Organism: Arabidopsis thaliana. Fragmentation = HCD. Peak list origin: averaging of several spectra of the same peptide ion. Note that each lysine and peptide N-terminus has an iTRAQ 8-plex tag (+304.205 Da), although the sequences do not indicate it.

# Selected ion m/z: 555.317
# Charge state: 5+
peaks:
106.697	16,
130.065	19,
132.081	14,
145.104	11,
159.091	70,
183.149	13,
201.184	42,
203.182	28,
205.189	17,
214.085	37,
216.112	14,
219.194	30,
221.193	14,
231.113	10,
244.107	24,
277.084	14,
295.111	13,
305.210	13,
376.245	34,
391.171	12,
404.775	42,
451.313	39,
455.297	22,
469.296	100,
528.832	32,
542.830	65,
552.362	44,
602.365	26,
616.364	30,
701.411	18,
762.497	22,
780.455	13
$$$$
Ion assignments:
451.31,y1 +K
552.36,y2 +T
762.50,y4 +PL
376.25,b1 +A
404.78,b2(2+) +K
469.30,b3(2+) +E
542.83,b4(2+) +F
616.36,b5(2+) +F
701.41,b7(2+) +LG
216.11,GW-CO internal
244.11,GW internal
277.08,M(+15.99)E internal
295.11,FM(+15.99) internal
391.17,GWF internal
159.09,Imm-W
305.21,whole tag
Candidate: AKEFFLGWFM(+15.99)EPLTK
Match confidence: likely, 65%
Alternatives: AKEFFLGW(+15.99)FMEPLTK - unlikely, 35%
The site of the modification is ambiguous.